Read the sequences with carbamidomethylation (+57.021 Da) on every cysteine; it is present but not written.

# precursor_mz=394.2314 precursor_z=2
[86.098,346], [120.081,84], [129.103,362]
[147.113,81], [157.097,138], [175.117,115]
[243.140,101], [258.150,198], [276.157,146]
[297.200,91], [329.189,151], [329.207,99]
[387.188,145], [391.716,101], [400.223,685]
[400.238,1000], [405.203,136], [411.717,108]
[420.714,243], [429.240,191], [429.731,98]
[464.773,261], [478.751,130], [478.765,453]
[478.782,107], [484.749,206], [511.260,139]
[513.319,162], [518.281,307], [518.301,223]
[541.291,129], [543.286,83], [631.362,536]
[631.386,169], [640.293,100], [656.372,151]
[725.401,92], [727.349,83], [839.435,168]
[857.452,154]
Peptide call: GVLLEEK - secure
Chemical formula: C35H62N8O12; Calculated monoisotopic mass: 786.4487 Da; Precursor mass error: -0.6 ppm; Protein match: MICAL-like protein 1 (MICALL1, Q8N3F8); Location: 702-708; Order not shown by the fragments: G1-V2
Explained peaks: [(631.36, "y5"), (129.10, "a2"), (86.10, "immonium L/I"), (518.28, "y4"), (276.16, "y2"), (387.19, "y3-H2O"), (157.10, "b2"), (405.20, "y3"), (147.11, "y1")]

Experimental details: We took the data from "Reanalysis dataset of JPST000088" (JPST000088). Sample origin: Homo sapiens. Raw data were re-searched with three search engines and a combined score under target-decoy FDR control. Runs are repeated analyses of the same fibroblast line, with no experimental groups. Digestion was done with trypsin. The measurements were made on TripleTOF 5600.